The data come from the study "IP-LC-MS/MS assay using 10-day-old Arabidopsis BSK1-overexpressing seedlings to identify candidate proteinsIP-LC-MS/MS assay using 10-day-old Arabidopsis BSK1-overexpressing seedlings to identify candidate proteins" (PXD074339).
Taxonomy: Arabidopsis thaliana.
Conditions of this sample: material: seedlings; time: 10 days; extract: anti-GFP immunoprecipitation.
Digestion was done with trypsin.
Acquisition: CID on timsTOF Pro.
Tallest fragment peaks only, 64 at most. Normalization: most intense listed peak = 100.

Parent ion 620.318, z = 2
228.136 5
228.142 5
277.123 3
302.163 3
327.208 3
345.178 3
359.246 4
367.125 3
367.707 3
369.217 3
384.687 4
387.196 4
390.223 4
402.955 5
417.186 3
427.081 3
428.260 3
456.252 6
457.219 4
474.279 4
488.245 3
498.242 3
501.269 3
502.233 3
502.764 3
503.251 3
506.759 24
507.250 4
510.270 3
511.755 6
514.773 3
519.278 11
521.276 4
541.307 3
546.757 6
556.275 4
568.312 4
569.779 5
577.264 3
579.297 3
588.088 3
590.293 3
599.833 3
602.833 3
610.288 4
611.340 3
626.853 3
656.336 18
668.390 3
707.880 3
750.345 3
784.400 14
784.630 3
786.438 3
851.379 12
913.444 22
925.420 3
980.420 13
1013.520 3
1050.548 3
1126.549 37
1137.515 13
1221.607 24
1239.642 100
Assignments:
ion	m/z
b2	228.136
b3	327.208
y3	359.246
b4	456.252
y7++	457.219
y8-NH3++	498.242
y4-H2O	501.269
y8++	506.759
y4	519.278
y5	656.336
y6	784.400
y7	913.444
y9	1126.549
parent	1239.642
Ranked matches:
1. INVEQHC(cam)LAR (confidence 99%)
Mods: carbamidomethylation on C7
Share of listed intensity explained: 53%
Bond coverage: 7 of 9
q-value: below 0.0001
Stretches of unproven order: L8-R10